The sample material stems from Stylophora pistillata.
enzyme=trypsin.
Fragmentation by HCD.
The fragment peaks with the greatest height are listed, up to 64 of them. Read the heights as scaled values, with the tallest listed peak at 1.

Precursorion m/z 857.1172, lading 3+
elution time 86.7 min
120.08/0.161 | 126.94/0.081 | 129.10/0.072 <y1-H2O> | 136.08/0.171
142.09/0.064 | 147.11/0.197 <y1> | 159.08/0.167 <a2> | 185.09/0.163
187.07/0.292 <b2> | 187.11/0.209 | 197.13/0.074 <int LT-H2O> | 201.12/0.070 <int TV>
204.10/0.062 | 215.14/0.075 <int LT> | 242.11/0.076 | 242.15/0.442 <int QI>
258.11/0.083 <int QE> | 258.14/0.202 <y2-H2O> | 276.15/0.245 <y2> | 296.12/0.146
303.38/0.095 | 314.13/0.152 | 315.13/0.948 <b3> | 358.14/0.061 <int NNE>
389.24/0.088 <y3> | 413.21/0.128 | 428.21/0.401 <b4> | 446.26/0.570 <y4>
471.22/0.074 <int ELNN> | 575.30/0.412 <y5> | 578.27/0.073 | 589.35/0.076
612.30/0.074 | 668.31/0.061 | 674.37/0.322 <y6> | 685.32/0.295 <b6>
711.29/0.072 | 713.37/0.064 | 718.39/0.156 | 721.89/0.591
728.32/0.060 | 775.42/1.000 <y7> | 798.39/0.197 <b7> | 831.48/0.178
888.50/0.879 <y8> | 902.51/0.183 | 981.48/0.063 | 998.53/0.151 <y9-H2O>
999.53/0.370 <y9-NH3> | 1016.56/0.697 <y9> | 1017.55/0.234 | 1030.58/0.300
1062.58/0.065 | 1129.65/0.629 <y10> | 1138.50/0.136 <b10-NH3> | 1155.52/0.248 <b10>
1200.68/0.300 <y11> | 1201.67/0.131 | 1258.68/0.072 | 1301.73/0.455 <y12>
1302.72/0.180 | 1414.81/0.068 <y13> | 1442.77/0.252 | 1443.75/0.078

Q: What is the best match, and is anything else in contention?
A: DAQIQELNNELTALQLTVEGLEK
Certainty: 0.99